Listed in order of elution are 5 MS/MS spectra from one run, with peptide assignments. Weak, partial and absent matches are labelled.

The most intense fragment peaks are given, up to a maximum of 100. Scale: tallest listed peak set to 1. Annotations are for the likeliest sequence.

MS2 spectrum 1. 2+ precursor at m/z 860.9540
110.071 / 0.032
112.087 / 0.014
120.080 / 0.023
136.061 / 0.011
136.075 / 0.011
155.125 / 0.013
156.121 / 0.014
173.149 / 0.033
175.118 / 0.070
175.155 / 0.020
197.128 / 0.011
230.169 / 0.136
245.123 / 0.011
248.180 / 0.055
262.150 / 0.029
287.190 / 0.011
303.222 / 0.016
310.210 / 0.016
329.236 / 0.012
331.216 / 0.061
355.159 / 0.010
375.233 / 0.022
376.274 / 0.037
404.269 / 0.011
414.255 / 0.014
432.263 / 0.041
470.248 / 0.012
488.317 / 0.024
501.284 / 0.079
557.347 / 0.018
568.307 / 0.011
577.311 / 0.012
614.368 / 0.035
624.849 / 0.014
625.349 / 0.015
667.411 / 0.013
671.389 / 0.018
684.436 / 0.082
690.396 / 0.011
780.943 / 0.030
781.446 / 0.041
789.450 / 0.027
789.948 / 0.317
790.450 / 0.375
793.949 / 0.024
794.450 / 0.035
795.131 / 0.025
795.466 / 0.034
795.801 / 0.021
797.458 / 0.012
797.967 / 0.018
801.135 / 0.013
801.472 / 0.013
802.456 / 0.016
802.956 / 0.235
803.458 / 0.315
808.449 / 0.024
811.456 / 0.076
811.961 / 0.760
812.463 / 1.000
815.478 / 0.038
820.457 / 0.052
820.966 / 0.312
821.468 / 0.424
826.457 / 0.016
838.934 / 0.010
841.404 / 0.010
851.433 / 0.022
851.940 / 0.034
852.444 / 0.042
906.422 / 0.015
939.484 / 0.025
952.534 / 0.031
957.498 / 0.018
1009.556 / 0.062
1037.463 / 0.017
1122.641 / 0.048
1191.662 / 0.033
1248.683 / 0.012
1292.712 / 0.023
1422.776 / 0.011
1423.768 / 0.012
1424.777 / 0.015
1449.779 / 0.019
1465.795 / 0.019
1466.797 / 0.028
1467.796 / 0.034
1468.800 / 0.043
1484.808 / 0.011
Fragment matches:
175.118,y1 +R
262.150,y2 +S
375.233,y3 +L
488.317,y4 +L
684.436,y6 +PV
815.478,y7 +M
952.534,y8 +H
1009.556,y9 +G
1122.641,y10 +L
331.216,b1 +[+229.1629]-T
432.263,b2 +T
906.422,b6
1037.463,b7 +M
245.123,y2-NH3
667.411,y6-NH3
1191.662,y11-H3PO4
1292.712,y12-H3PO4
414.255,b2-H2O
501.284,b3-H3PO4
614.368,b4-H3PO4
671.389,b5-H3PO4
808.449,b6-H3PO4
939.484,b7-H3PO4
470.248,b7-H3PO4(2+)
568.307,b9-H3PO4(2+)
1248.683,b10-H3PO4
624.849,b10-H3PO4(2+)
303.222,a1
404.269,a2
811.961,p-H3PO4(2+)
851.940,p-H2O(2+)
852.444,p-NH3(2+)
310.210,int. PVL
110.071,imm(H)
112.087,imm(R-NH3)
230.169,intact tag
625.349,b10-H3PO4(2+) M+1
812.463,p-H3PO4(2+) M+1
Best match: [+229.1629]-TTS[+79.9663]LGHMPVLLSR - 99%

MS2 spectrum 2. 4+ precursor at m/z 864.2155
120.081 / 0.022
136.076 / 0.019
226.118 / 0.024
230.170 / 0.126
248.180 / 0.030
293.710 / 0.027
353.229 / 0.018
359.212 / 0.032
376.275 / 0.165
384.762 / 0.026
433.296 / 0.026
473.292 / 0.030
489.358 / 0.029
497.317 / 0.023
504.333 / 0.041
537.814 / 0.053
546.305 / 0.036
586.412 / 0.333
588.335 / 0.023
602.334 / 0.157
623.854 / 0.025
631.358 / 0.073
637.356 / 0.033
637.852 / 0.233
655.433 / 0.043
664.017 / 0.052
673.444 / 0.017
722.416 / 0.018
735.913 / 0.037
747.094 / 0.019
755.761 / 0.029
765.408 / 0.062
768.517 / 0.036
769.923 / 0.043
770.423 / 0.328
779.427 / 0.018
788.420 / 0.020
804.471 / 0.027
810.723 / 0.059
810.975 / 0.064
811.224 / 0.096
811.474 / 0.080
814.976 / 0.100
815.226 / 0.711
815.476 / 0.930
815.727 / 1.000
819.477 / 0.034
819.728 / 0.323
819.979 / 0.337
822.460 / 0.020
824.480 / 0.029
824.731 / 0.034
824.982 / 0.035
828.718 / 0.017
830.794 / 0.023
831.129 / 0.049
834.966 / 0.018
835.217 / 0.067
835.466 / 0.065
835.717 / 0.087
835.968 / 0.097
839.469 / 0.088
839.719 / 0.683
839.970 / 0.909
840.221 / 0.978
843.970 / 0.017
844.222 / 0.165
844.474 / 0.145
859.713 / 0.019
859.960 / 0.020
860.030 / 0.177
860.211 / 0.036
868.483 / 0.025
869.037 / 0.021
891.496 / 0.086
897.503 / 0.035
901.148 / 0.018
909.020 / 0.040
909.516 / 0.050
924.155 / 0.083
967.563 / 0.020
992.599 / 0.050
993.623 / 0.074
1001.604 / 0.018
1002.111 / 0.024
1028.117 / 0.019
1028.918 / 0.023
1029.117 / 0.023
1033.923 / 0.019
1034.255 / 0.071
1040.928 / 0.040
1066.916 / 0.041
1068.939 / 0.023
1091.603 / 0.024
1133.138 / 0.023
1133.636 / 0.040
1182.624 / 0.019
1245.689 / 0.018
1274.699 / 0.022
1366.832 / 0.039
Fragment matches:
376.275,y1 +K[+229.1629]
489.358,y2 +L
586.412,y3 +P
293.710,y3(2+)
1091.603,y7
546.305,y7(2+)
909.020,y13(2+)
359.212,b1 +[+229.1629]-E
473.292,b4(2+) +TQK[+229.1629]
537.814,b5(2+) +E
602.334,b6(2+) +E
1274.699,b7 +A
637.852,b7(2+)
735.913,b9(2+) +PV
664.017,b13(3+)
788.420,b16(3+) +PLY
901.148,b19(3+) +PQI
655.433,y4-H3PO4
768.517,y5-H3PO4
384.762,y5-H3PO4(2+)
993.623,y7-H3PO4
497.317,y7-H3PO4(2+)
1366.832,y10-H3PO4
860.030,y13-H3PO4(2+)
770.423,b10-H3PO4(2+)
868.483,b12-H3PO4(2+)
1133.138,b16-H3PO4(2+)
1245.689,b18-H3PO4(2+)
839.719,p-H3PO4(4+)
859.713,p-H2O(4+)
859.960,p-NH3(4+)
353.229,int. PVR
136.076,imm(Y)
230.170,intact tag
839.970,p-H3PO4(4+) M+1
840.221,p-H3PO4(4+) M+2
860.211,p-NH3(4+) M+1
909.516,y13(2+) M+1
1133.636,b16-H3PO4(2+) M+1
Best match: [+229.1629]-ETQK[+229.1629]EEAPVS[+79.9663]PVRPLYPQIS[+79.9663]PLK[+229.1629] - 99%

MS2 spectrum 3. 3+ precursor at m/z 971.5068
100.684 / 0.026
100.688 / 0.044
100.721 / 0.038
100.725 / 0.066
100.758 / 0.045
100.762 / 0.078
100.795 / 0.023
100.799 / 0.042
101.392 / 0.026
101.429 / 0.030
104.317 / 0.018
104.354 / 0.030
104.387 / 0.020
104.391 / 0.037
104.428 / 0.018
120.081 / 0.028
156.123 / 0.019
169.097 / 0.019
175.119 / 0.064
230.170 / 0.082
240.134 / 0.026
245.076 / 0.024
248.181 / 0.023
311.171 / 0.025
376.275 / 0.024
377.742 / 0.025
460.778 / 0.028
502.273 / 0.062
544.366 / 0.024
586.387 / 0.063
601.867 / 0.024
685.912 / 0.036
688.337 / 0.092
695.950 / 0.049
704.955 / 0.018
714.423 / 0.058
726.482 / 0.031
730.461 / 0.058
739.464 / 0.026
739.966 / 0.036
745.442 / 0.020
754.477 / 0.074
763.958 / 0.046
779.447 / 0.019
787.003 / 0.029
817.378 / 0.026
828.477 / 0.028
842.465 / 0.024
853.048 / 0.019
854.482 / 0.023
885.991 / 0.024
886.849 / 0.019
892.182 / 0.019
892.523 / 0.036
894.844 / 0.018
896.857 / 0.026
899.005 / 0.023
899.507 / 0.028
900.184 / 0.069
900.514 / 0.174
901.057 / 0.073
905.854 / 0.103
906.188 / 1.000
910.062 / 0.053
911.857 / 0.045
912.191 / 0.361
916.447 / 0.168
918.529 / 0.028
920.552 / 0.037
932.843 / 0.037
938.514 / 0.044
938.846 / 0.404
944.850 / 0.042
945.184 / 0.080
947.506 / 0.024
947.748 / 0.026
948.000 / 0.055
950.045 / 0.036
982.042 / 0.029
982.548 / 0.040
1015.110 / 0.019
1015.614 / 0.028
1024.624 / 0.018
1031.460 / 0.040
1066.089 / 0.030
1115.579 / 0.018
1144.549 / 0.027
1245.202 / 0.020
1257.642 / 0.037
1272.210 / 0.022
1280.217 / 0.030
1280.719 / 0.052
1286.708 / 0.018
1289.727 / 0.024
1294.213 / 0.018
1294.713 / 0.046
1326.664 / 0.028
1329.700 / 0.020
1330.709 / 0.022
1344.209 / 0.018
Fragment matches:
175.119,y1 +R
502.273,y4 +QQA
688.337,y6 +GE
817.378,y7 +E
916.447,y8 +V
1144.549,y10 +LD
1257.642,y11 +L
948.000,y14(2+) +IK[+229.1629]S[+79.9663]
586.387,b3 +[+229.1629]-SIR
754.477,b5 +PA
377.742,b5(2+)
1326.664,y12-H3PO4
842.465,y13-H3PO4(2+)
899.005,y14-H3PO4(2+)
920.552,b7-H3PO4
460.778,b7-H3PO4(2+)
695.950,b9-H3PO4(2+)
779.447,b10-H3PO4(2+)
950.045,b13-H3PO4(2+)
726.482,a5
938.846,p-H3PO4(3+)
230.170,intact tag
899.507,y14-H3PO4(2+) M+1
Best match: [+229.1629]-SIRPAPS[+79.9663]IK[+229.1629]S[+79.9663]LLDVEGEQQAR - 99%

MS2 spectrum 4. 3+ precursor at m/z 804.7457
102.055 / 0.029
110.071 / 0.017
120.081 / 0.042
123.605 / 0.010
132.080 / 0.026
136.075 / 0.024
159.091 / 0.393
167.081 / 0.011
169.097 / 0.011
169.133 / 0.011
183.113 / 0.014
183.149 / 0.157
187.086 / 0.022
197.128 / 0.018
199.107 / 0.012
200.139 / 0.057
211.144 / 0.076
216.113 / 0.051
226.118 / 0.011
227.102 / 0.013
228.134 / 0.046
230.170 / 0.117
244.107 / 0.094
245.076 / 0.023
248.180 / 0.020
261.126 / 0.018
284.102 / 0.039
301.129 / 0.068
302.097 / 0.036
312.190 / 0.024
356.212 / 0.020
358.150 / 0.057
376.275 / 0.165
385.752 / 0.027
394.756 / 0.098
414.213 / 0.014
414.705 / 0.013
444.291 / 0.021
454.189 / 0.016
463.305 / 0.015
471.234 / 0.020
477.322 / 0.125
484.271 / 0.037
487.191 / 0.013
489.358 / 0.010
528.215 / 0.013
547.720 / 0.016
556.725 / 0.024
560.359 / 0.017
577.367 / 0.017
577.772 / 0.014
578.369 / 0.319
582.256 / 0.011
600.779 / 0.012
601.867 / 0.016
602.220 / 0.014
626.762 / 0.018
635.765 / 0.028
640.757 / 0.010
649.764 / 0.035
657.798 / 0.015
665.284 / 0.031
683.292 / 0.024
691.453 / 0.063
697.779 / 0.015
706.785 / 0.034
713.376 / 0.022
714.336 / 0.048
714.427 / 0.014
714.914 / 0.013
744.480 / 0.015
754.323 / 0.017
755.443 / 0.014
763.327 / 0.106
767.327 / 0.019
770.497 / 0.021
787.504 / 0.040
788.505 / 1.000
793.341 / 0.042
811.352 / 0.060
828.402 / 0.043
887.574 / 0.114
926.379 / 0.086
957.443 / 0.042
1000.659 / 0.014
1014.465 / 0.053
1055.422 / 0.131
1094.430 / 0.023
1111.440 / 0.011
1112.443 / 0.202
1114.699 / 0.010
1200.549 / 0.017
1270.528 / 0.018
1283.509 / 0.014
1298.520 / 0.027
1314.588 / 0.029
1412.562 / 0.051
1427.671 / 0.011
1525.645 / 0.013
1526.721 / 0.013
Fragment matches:
376.275,y1 +K[+229.1629]
477.322,y2 +T
578.369,y3 +T
691.453,y4 +I
788.505,y5 +P
394.756,y5(2+)
887.574,y6 +V
444.291,y6(2+)
1000.659,y7 +I
1114.699,y8 +N
454.189,b2 +[+229.1629]-GS[+79.9663]
683.292,b4 +QT
811.352,b5 +Q
926.379,b6 +D
1055.422,b7 +E
1112.443,b8 +G
1298.520,b9 +W
1412.562,b10 +N
1525.645,b11 +I
560.359,y3-H2O
770.497,y5-H2O
385.752,y5-H2O(2+)
356.212,b2-H3PO4
484.271,b3-H3PO4
665.284,b4-H2O
713.376,b5-H3PO4
793.341,b5-H2O
828.402,b6-H3PO4
957.443,b7-H3PO4
1014.465,b8-H3PO4
1094.430,b8-H2O
1200.549,b9-H3PO4
1314.588,b10-H3PO4
1427.671,b11-H3PO4
1270.528,a9
169.133,int. VP-CO
183.149,int. PI-CO
197.128,int. VP
200.139,int. NI-CO
211.144,int. PI
216.113,int. GW-CO
228.134,int. NI
244.107,int. GW
245.076,int. DE
301.129,int. WN
302.097,int. DEG
312.190,int. PIT
358.150,int. GWN
414.213,int. WNI
471.234,int. GWNI
487.191,int. EGWN
102.055,imm(E)
159.091,imm(W)
230.170,intact tag
Best match: [+229.1629]-GS[+79.9663]QTQDEGWNIVPITTK[+229.1629] - 99%

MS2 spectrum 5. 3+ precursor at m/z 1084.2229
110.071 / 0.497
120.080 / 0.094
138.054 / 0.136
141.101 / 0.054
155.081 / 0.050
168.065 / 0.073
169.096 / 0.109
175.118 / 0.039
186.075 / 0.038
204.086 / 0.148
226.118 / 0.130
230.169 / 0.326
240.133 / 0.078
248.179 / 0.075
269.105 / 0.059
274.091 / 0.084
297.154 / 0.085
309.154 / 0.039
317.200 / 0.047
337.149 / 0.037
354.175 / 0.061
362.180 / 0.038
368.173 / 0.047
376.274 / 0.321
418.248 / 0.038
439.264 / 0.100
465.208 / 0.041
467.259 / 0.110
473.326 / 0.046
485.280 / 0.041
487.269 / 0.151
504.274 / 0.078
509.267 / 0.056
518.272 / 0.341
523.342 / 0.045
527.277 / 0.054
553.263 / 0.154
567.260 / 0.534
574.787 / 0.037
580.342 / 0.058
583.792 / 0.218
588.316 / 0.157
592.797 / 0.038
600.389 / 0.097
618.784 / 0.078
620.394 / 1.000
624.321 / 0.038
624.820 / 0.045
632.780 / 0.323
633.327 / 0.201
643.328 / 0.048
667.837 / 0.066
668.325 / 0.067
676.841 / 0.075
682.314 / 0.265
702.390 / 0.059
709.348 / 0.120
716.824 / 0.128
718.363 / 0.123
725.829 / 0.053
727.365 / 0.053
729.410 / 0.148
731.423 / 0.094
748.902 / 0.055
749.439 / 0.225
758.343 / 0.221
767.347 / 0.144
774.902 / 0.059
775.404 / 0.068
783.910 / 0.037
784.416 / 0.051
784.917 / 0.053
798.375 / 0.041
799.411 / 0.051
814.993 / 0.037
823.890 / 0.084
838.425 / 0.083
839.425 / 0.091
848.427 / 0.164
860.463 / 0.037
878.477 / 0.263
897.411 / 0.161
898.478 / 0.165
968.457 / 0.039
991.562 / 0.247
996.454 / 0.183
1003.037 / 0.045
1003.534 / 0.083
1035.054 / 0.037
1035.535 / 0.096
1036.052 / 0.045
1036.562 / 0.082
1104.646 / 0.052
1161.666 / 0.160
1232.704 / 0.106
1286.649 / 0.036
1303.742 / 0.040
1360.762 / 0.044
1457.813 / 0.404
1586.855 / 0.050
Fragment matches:
376.274,y1 +K[+229.1629]
523.342,y2 +F
620.394,y3 +P
749.439,y4 +E
878.477,y5 +E
991.562,y6 +L
1104.646,y7 +L
1161.666,y8 +G
1232.704,y9 +A
1303.742,y10 +A
1360.762,y11 +G
1457.813,y12 +P
729.410,y12(2+)
1586.855,y13 +E
317.200,b1 +[+229.1629]-S
418.248,b2 +T
996.454,b7
567.260,b8(2+) +H
632.780,b9(2+) +M
682.314,b10(2+) +V
725.829,b11(2+) +S
897.411,b14(2+) +TLE
731.423,y4-H2O
860.463,y5-H2O
487.269,b3-H3PO4
588.316,b4-H3PO4
799.411,b6-H3PO4
898.478,b7-H3PO4
1035.535,b8-H3PO4
518.272,b8-H3PO4(2+)
583.792,b9-H3PO4(2+)
633.327,b10-H3PO4(2+)
676.841,b11-H3PO4(2+)
716.824,b11-H2O(2+)
727.365,b12-H3PO4(2+)
767.347,b12-H2O(2+)
783.910,b13-H3PO4(2+)
823.890,b13-H2O(2+)
848.427,b14-H3PO4(2+)
968.457,a7
155.081,int. PG
226.118,int. PGA
269.105,int. HM
297.154,int. PGAA
354.175,int. PGAAG
368.173,int. VHM
467.259,int. PGAAGL
110.071,imm(H)
120.080,imm(F)
230.169,intact tag
784.416,b13-H3PO4(2+) M+1
784.917,b13-H3PO4(2+) M+2
Best match: [+229.1629]-STS[+79.9663]TPNVHMVSTLEPGAAGLLEEPFK[+229.1629] - 50%; [+229.1629]-STST[+79.9663]PNVHMVSTLEPGAAGLLEEPFK[+229.1629] - 45%

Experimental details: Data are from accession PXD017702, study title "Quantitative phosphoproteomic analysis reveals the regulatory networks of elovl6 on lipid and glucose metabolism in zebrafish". The sample under study is from Danio rerio. Recorded for this sample: material: liver; extract: IMAC phosphopeptide enrichment; tmt mix: wild type and elovl6 knockout livers. Digested with trypsin. Mass spectrometer: Q Exactive Plus. Fragmentation method: HCD.